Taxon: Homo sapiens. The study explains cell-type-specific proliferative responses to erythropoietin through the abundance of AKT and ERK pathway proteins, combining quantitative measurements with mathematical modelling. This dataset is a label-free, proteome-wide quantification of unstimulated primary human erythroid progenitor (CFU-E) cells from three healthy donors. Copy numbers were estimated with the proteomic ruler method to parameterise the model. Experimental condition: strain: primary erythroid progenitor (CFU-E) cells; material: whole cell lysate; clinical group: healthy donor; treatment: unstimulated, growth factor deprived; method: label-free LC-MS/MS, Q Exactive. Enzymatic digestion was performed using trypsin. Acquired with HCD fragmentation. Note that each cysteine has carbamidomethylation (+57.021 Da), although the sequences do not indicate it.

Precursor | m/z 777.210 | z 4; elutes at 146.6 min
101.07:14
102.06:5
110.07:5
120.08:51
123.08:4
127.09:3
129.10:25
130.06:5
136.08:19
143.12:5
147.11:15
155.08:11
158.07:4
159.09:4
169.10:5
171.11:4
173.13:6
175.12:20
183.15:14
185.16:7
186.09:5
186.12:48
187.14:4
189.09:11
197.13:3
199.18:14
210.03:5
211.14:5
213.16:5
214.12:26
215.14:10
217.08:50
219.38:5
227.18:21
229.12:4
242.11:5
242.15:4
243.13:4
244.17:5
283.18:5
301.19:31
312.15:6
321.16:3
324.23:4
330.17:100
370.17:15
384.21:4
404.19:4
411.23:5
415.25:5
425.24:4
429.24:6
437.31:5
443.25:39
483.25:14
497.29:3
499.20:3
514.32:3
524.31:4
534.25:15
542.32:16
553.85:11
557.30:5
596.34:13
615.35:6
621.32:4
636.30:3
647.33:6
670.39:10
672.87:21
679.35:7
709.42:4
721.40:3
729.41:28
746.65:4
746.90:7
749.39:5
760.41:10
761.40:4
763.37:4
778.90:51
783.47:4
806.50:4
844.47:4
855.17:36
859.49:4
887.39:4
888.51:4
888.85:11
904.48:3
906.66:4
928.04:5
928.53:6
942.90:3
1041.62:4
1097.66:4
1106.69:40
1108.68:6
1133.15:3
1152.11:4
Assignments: 147.11 is y1, 301.19 is y3, 557.30 is y5, 670.39 is y6, 783.47 is y7, 1106.69 is y10, 553.85 is y10²⁺, 928.04 is y17²⁺, 1097.66 is y20²⁺, 855.17 is y24³⁺, 217.08 is b2, 330.17 is b3, 443.25 is b4, 542.32 is b5, 129.10 is y1-H2O, 186.12 is y2-H2O, 283.18 is y3-H2O, 312.15 is b3-H2O, 425.24 is b4-H2O, 524.31 is b5-H2O, 189.09 is a2, 415.25 is a4, 514.32 is a5, 242.11 is internal-PGS, 324.23 is internal-IPI, 370.17 is internal-PGSQ, 437.31 is internal-IPIL, 483.25 is internal-PGSQL, 596.34 is internal-PGSQLI, 101.07 is immonium Q, 102.06 is immonium E, 110.07 is immonium H
Suggested sequence: SELLVPGSQLILGPHESKIPILLIQQPGK picked at isotope +1
P(correct): 90%
Monoisotopic mass: 3103.8009 Da
Share of listed intensity explained: 50%
Protein's organism: Homo sapiens
Neutral mass: 3104.811 Da (M+1 peak)